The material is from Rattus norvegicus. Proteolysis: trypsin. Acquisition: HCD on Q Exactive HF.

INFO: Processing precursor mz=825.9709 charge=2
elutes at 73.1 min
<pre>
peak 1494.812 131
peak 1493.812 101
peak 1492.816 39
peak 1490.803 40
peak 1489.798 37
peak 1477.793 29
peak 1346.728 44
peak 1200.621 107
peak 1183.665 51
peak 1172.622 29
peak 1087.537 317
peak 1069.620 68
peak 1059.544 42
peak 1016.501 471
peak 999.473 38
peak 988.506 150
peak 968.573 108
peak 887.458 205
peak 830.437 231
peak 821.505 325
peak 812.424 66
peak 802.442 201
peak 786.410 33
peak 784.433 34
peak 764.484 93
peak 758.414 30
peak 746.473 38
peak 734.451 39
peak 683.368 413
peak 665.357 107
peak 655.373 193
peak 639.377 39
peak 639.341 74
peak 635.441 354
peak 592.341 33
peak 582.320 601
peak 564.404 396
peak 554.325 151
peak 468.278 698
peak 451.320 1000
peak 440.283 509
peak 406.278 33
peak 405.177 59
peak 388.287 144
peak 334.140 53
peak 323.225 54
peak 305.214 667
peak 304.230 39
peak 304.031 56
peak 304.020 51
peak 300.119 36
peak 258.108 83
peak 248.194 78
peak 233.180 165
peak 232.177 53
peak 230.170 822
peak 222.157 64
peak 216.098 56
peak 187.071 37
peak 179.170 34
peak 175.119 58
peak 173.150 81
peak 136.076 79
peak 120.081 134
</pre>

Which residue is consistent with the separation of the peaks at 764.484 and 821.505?
Here the gap is 57.021, a match for glycine (G) with its residue mass of 57.021.

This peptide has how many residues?
Peptide length = 9 residues.

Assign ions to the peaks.
451.320 y1; 564.404 y2; 635.441 y3; 764.484 y4; 821.505 y5; 968.573 y6; 1069.620 y7; 1183.665 y8; 592.341 y8²⁺; 468.278 b1; 582.320 b2; 683.368 b3; 830.437 b4; 887.458 b5; 1016.501 b6; 1087.537 b7; 1200.621 b8; 746.473 y4-H2O; 665.357 b3-H2O; 812.424 b4-H2O; 999.473 b6-NH3; 440.283 a1; 554.325 a2; 655.373 a3; 802.442 a4; 988.506 a6; 1059.544 a7; 1172.622 a8; 187.071 int(GE); 216.098 int(NT); 258.108 int(GEA); 334.140 int(FGE); 405.177 int(FGEA); 120.081 immonium F; 136.076 immonium Y; 305.214 cleaved tag

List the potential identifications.
(tmtpro)-YNTFGEALK(tmtpro)
Confidence in the match: secure

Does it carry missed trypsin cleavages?
Zero missed sites.

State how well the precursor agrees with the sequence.
Theory gives m/z 825.9710; the error is then -0.1 ppm.